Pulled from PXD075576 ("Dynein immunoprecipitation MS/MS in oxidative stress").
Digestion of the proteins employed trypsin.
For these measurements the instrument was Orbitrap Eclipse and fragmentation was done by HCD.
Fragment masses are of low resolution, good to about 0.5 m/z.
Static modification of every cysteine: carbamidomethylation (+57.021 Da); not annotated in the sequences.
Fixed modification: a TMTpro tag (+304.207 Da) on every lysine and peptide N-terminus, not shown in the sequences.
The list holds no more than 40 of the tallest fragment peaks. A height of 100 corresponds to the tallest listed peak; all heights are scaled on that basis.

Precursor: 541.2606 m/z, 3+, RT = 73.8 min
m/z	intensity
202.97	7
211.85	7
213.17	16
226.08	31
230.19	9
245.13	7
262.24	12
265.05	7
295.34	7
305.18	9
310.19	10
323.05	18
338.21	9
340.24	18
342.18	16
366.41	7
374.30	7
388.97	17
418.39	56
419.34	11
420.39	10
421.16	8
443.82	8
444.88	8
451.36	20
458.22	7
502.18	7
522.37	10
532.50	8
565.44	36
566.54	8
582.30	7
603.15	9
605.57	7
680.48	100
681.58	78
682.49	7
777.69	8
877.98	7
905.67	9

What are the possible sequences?
IFDPQNPDENE
Confidence: confident, 99%
Could also be: none in contention

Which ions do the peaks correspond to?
{"y2-NH3": 245.13, "y2": 262.24, "y3-NH3": 374.30, "b1": 418.39, "b1 13C": 419.34, "b2": 565.44, "b2 13C": 566.54, "y5": 603.15, "b3": 680.48, "b4": 777.69, "b5": 905.67}